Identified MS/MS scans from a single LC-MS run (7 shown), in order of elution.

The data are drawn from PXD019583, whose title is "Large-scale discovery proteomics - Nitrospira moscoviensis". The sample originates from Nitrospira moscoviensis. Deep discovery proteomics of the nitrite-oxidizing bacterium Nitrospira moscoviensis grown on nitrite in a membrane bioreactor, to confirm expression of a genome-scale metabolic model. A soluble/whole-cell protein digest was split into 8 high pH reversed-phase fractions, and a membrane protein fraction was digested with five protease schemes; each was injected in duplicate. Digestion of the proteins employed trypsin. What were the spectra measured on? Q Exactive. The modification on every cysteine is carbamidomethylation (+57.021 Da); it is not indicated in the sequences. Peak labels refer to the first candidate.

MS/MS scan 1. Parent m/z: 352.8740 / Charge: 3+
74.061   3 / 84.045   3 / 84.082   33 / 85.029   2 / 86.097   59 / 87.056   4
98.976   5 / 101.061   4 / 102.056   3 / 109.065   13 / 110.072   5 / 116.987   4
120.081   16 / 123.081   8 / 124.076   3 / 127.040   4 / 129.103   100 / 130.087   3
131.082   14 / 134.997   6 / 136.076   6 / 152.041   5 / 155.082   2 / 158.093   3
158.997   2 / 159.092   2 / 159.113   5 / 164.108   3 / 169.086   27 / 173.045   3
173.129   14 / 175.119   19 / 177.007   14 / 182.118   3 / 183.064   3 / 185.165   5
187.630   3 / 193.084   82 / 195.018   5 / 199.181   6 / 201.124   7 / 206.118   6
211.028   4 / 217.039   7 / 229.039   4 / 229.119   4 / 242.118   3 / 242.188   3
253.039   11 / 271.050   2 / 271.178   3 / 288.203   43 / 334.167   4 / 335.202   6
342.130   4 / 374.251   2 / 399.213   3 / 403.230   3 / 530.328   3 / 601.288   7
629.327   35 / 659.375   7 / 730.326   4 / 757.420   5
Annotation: y1 at 175.119; y2 at 288.203; y3 at 403.230; y5 at 629.327; y6 at 757.420; y1-NH3 at 158.093; y2-NH3 at 271.178; a2 at 159.113; internal-PED at 342.130; E-H2O immonium at 84.045; K-NH3 immonium at 84.082; L/I immonium at 86.097; E immonium at 102.056
Top candidate: VSLKPEDLR
Conf.: almost certain, 99%
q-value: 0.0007 | Species: Nitrospira moscoviensis

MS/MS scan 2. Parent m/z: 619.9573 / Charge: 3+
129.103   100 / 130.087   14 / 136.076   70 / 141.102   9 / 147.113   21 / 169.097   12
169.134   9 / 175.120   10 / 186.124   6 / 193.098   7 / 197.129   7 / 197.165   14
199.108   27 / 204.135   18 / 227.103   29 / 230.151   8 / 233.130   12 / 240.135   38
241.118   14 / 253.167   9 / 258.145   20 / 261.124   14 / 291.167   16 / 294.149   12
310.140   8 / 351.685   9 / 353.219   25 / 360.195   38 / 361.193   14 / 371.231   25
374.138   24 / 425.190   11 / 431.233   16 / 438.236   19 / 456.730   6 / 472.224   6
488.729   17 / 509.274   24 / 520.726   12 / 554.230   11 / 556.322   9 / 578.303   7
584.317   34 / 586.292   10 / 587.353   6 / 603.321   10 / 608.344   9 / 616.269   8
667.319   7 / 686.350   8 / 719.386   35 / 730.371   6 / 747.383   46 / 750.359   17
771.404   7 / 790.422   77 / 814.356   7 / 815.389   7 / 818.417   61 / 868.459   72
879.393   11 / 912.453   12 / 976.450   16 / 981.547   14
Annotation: y1 at 147.113; y2 at 294.149; y3 at 425.190; y4 at 554.230; y5 at 667.319; y6 at 814.356; y8^2+ at 520.726; b5 at 584.317; b6 at 747.383; b7 at 818.417; y1-H2O at 129.103; y1-NH3 at 130.087; y2-CH4SO at 230.151; y3-CH4SO at 361.193; y5-CH4SO at 603.321; y6-CH4SO at 750.359; y7-CH4SO at 879.393; y8-CH4SO at 976.450; y8-CH4SO^2+ at 488.729; b2-NH3 at 253.167; a5 at 556.322; a6 at 719.386; a7 at 790.422; internal-PEM[Oxidation] at 374.138; internal-PEM[Oxidation]IE at 616.269; Y immonium at 136.076
Top candidate: LREQGYAPEM[Oxidation]IEMM[Oxidation]K
Conf.: highly likely, 90%
Also possible: LREQGYAPEM[Oxidation]IEM[Oxidation]MK (less likely, 10%)
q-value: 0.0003

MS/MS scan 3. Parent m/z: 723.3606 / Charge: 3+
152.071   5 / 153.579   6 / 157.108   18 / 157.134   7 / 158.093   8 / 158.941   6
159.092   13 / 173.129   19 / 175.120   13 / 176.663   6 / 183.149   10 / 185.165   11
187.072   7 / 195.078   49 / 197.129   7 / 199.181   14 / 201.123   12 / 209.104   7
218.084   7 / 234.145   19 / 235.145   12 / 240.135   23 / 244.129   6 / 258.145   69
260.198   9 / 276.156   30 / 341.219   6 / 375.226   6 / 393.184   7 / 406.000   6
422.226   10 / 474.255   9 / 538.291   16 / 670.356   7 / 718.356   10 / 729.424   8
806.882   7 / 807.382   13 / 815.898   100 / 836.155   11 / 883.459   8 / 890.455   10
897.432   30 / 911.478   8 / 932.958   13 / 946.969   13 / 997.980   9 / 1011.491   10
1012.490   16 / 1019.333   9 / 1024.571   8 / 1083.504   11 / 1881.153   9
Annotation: y2 at 276.156; y3 at 375.226; y4 at 538.291; b9 at 1083.504; b13^2+ at 815.898; b14^2+ at 897.432; b15^2+ at 946.969; b16^2+ at 1011.491; y2-H2O at 258.145; y16-NH3^2+ at 997.980; b13-NH3^2+ at 807.382; internal-VT-CO at 173.129; internal-PV at 197.129; internal-VT at 201.123
Top candidate: RPVTQEEQDRIYDYVEK
Conf.: highly likely, 90%
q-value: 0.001 | Species: Nitrospira moscoviensis

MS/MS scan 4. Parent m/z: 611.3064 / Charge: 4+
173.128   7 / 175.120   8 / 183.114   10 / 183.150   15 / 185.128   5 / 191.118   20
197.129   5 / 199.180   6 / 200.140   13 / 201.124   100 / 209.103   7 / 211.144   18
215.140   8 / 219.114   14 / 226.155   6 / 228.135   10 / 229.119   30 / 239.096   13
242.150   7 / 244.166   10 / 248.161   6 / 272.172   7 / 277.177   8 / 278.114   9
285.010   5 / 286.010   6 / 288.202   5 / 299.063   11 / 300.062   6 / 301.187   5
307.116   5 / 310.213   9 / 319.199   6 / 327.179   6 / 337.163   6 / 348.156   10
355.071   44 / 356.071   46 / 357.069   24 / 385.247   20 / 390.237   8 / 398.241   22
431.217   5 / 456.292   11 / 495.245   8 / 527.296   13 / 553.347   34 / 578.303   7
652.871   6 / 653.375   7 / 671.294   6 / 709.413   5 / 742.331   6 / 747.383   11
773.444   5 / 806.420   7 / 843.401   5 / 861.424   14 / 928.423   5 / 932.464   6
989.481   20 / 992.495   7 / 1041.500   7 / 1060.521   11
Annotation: y2 at 248.161; y3 at 319.199; y4 at 390.237; y5 at 527.296; y7 at 747.383; y8 at 861.424; y8^2+ at 431.217; y9 at 932.464; y10 at 989.481; y10^2+ at 495.245; y11 at 1060.521; b2 at 229.119; b7 at 806.420; b8 at 992.495; y3-H2O at 301.187; y12-H2O^2+ at 578.303; a2 at 201.124; internal-LAG at 242.150; internal-QAH at 337.163
Top candidate: DLIQAHQWYNLAGANGYHAATK
Conf.: almost certain, 99%
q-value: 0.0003 | Species: Nitrospira moscoviensis

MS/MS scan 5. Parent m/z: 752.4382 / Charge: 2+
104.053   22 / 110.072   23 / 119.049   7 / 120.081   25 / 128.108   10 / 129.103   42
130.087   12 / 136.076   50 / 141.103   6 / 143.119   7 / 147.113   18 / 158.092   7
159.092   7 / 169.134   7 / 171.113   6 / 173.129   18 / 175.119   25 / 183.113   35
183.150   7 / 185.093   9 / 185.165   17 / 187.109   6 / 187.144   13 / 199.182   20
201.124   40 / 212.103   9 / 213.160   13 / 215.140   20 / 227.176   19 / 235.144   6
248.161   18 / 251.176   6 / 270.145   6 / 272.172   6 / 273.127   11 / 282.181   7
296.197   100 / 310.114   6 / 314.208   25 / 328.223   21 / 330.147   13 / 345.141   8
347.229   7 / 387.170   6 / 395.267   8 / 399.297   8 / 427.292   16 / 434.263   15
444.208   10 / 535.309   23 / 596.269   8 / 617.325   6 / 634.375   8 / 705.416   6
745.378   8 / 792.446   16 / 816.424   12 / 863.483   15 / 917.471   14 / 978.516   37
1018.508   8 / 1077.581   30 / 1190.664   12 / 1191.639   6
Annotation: y1 at 147.113; y2 at 248.161; y3 at 347.229; y4 at 434.263; y5 at 535.309; y6 at 634.375; y7 at 705.416; y8 at 792.446; y9 at 863.483; y10 at 978.516; y11 at 1077.581; y12 at 1190.664; b2 at 201.124; b3 at 314.208; b4 at 427.292; y1-H2O at 129.103; y1-NH3 at 130.087; b2-H2O at 183.113; b3-H2O at 296.197; a2 at 173.129; a4 at 399.297; internal-AV-CO at 143.119; internal-AV at 171.113; internal-LV-CO at 185.165; internal-SV at 187.109; internal-TI-CO at 187.144; internal-IL-CO at 199.182; internal-LV at 213.160; internal-TI at 215.140; internal-IL at 227.176; internal-TIL at 328.223; internal-DASA at 345.141
Top candidate: VTILVDASAVTSVTK
Conf.: almost certain, 99%
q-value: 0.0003 | Species: Nitrospira moscoviensis

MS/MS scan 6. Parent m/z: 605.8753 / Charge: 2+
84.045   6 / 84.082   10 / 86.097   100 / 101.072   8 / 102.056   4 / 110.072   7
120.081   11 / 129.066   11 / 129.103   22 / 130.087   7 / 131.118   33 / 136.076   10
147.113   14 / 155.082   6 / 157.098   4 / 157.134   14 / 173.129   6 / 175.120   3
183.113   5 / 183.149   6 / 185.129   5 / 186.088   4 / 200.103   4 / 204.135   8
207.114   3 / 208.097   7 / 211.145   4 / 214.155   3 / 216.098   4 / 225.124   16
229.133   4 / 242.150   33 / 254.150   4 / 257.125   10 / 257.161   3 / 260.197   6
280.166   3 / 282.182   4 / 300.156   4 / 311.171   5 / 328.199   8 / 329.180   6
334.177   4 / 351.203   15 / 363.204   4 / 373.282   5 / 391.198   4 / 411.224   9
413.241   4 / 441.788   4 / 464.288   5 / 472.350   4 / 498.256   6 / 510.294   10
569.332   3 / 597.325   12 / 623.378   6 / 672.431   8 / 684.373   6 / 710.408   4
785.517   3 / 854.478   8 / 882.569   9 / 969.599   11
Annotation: y1 at 147.113; y2 at 260.197; y3 at 373.282; y4 at 472.350; y6 at 672.431; y7 at 785.517; y8 at 882.569; y8^2+ at 441.788; y9 at 969.599; b2 at 242.150; b3 at 329.180; y1-H2O at 129.103; y1-NH3 at 130.087; b2-NH3 at 225.124; b3-H2O at 311.171; a2 at 214.155; internal-LA-CO at 157.134; internal-PL-CO at 183.149; internal-LA at 185.129; internal-PL at 211.145; internal-QS at 216.098; internal-PLA at 282.182; internal-AEV at 300.156; internal-PLAE at 411.224; internal-LAEV at 413.241; internal-PLAEV at 510.294; internal-PLAEVI at 623.378; E-H2O immonium at 84.045; K-NH3 immonium at 84.082; L/I immonium at 86.097; Q immonium at 101.072; E immonium at 102.056
Top candidate: LQSPLAEVILK
Conf.: almost certain, 99%
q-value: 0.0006 | Species: Nitrospira moscoviensis

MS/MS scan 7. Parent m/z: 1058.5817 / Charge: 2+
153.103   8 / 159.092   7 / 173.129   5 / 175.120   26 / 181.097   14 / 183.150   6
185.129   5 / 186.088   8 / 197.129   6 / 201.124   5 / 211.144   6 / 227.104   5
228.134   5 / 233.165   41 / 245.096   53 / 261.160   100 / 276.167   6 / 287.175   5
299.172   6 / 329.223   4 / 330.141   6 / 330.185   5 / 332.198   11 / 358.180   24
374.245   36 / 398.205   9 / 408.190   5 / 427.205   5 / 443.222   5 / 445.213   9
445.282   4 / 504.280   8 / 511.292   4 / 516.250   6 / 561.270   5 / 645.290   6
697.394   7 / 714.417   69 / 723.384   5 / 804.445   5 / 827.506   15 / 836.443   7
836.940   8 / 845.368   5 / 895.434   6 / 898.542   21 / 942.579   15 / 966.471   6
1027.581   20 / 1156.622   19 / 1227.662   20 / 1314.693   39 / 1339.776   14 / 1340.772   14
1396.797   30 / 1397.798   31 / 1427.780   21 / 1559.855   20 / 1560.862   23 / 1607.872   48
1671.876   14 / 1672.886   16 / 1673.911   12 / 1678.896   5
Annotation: y1 at 175.120; y4 at 504.280; y6 at 714.417; y7 at 827.506; y8 at 898.542; y9 at 1027.581; y10 at 1156.622; y11 at 1227.662; y12 at 1314.693; y13 at 1427.780; y15 at 1671.876; y15^2+ at 836.443; b2 at 261.160; b3 at 374.245; b4 at 445.282; y6-NH3 at 697.394; y15-CH4SO at 1607.872; y16-CH4SO at 1678.896; a2 at 233.165; internal-LS-CO at 173.129; internal-LP-CO at 183.150; internal-LA at 185.129; internal-LS at 201.124; internal-LP at 211.144; internal-PM[Oxidation] at 245.096; internal-FLA at 332.198; internal-PM[Oxidation]L at 358.180; internal-PM[Oxidation]LS at 445.213; internal-PM[Oxidation]LSA at 516.250; internal-PM[Oxidation]LSAE at 645.290; y15^2+ isotope at 836.940; y15 isotope at 1672.886
Top candidate: IFLAPM[Oxidation]LSAEEALPLSLER
Conf.: highly likely, 90%
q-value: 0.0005 | Species: Nitrospira moscoviensis